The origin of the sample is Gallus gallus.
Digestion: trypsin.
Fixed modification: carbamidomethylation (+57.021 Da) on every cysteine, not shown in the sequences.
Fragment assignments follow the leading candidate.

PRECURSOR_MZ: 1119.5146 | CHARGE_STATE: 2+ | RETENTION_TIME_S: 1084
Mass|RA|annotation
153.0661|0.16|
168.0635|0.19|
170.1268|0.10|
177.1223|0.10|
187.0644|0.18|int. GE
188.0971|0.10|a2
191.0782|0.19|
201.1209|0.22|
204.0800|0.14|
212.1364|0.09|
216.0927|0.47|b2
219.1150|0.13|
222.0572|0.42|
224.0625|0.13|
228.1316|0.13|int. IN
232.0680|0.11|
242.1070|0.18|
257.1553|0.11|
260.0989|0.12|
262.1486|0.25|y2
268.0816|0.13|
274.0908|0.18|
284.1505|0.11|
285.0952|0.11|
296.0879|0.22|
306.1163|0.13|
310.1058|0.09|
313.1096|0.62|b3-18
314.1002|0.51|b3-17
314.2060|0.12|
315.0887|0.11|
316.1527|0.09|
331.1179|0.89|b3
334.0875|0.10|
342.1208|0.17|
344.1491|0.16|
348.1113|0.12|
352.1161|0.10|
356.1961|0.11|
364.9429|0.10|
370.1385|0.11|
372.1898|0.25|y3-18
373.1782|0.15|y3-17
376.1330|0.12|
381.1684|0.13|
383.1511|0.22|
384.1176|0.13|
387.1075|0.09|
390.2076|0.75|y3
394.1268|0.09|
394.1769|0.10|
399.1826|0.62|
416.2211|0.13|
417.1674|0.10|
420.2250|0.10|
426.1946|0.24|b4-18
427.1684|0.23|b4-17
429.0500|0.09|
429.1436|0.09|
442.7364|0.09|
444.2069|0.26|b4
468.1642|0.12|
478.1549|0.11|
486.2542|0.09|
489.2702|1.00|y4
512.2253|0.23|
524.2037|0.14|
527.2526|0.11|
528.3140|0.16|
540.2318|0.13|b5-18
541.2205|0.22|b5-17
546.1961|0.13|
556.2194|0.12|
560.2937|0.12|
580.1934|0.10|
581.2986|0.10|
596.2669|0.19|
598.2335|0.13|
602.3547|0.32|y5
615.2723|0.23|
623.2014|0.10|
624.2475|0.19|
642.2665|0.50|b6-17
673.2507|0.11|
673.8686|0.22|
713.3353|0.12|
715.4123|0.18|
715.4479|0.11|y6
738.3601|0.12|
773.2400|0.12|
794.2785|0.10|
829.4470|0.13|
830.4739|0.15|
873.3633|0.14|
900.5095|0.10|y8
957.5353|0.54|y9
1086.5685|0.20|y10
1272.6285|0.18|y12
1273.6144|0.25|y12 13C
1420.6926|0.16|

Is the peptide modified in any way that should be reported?
The answer is no.

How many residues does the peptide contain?
Peptide length = 20 residues.

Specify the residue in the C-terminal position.
Arginine, symbol R.

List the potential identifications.
QSDINTCFGEEGANLIVQSR
ID confidence: very high

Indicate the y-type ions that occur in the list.
y2, y3, y4, y5, y6, y8, y9, y10 and y12.